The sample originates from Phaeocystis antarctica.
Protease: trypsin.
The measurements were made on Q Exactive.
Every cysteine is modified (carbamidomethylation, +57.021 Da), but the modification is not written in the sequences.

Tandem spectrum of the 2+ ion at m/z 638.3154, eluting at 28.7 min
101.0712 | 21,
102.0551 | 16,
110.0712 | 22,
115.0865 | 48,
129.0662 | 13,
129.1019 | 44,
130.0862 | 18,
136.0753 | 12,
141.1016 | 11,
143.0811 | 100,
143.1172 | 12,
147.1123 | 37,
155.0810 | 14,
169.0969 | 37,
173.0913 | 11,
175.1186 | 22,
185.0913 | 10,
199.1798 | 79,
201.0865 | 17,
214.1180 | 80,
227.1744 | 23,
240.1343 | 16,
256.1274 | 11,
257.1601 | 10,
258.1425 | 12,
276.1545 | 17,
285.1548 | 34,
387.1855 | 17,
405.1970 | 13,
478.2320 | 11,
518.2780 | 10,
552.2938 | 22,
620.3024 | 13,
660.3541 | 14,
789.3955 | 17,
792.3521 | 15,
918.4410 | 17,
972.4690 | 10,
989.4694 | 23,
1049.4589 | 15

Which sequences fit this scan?
  LIEQGDAAMAEK [confident]

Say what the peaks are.
147.1123	y1
276.1545	y2
478.2320	y4
620.3024	y6
792.3521	y8
1049.4589	y10
227.1744	b2
129.1019	y1-H2O
130.0862	y1-NH3
258.1425	y2-H2O
199.1798	a2
101.0712	imm Q
102.0551	imm E

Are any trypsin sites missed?
Zero missed sites.

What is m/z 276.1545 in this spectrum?
The annotation at m/z 276.1545 is y2, which stands for the last 2 residues (EK), charge 1+.

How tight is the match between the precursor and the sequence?
m/z (calc) = 638.3161; error = -1.1 ppm.